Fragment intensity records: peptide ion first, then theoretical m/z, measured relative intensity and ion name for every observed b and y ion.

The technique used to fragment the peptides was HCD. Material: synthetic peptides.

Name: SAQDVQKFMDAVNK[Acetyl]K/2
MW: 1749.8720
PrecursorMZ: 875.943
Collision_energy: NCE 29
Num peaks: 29
147.113 23 y1
159.076 8 b2
287.135 21 b3
317.218 57 y2
402.162 82 b4
431.261 89 y3
501.230 51 b5
530.330 22 y4
601.367 80 y5
611.282 17 b11^2+
629.289 19 b6
675.366 29 y11^2+
716.394 33 y6
732.879 23 y12^2+
796.909 39 y13^2+
802.891 22 b14^2+
832.427 6 y14^2+
847.434 51 y7
904.452 29 b8
994.503 100 y8
1035.493 8 b9
1122.598 72 y9
1150.520 45 b10
1221.557 8 b11
1250.656 64 y10
1320.625 28 b12
1349.725 21 y11
1434.668 22 b13
1464.752 22 y12

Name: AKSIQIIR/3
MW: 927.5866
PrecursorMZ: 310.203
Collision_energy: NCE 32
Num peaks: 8
175.119 100 y1
200.139 30 b2
287.171 13 b3
288.203 73 y2
400.255 4 b4
401.287 57 y3
529.346 4 y4
729.462 5 y6

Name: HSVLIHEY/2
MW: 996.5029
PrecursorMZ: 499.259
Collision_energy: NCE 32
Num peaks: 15
182.081 13 y1
225.098 41 b2
311.124 5 y2
324.167 14 b3
344.200 84 b6^2+
408.722 55 b7^2+
437.251 46 b4
448.183 57 y3
550.335 100 b5
561.267 9 y4
674.351 8 y5
687.394 15 b6
773.419 13 y6
816.436 1 b7
860.451 26 y7

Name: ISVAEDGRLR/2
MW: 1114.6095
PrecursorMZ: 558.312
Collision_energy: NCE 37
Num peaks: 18
175.119 56 y1
201.123 64 b2
288.203 13 y2
300.192 10 b3
308.680 25 y5^2+
371.229 5 b4
373.201 8 y6^2+
408.720 21 y7^2+
458.254 40 y8^2+
501.326 43 y4
501.770 100 y9^2+
616.353 10 y5
745.395 10 y6
816.432 20 y7
828.421 20 b8
915.501 7 y8
941.505 7 b9
1002.533 14 y9

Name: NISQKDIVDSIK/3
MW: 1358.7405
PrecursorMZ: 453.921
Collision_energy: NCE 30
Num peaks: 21
147.113 25 y1
260.197 11 y2
281.166 4 y5^2+
286.164 5 b5^2+
315.166 7 b3
337.708 1 y6^2+
343.677 9 b6^2+
347.229 30 y3
400.219 1 b7^2+
459.269 1 y8^2+
462.256 72 y4
523.298 1 y9^2+
561.324 100 y5
566.814 14 y10^2+
571.320 18 b5
623.356 6 y11^2+
674.408 23 y6
686.347 32 b6
789.435 31 y7
799.431 10 b7
917.530 2 y8

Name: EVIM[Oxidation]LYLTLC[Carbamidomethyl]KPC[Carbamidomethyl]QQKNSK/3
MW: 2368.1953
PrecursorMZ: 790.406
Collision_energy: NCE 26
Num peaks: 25
147.113 4 y1
229.118 25 b2
342.202 7 b3
348.188 5 y3
476.283 3 y4
489.238 9 b4
495.245 5 y8^2+
559.293 5 y9^2+
602.322 7 b5
604.341 3 y5
639.308 11 y10^2+
695.850 12 y11^2+
732.400 1 y6
746.374 32 y12^2+
765.385 3 b6
802.916 62 y13^2+
884.448 100 y14^2+
892.431 3 y7
940.990 67 y15^2+
979.517 3 b8
989.483 18 y8
1014.507 50 y16^2+
1071.049 29 y17^2+
1117.578 3 y9
1277.609 4 y10

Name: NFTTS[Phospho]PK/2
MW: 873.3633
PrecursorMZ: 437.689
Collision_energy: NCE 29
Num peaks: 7
147.113 47 y1
244.166 100 y2
262.119 15 b2
411.164 11 y3
512.212 29 y4
613.259 97 y5
760.328 20 y6

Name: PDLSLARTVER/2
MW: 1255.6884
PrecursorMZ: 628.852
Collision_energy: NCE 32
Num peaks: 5
175.119 21 y1
213.087 9 b2
326.171 3 b3
522.812 100 y9^2+
1082.584 9 b10

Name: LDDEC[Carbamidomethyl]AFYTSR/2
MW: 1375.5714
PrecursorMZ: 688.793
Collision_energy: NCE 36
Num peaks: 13
175.119 28 y1
229.118 33 b2
262.151 20 y2
344.145 41 b3
363.199 34 y3
473.188 5 b4
526.262 67 y4
673.330 80 y5
744.367 93 y6
904.398 100 y7
1033.441 41 y8
1148.468 55 y9
1263.495 47 y10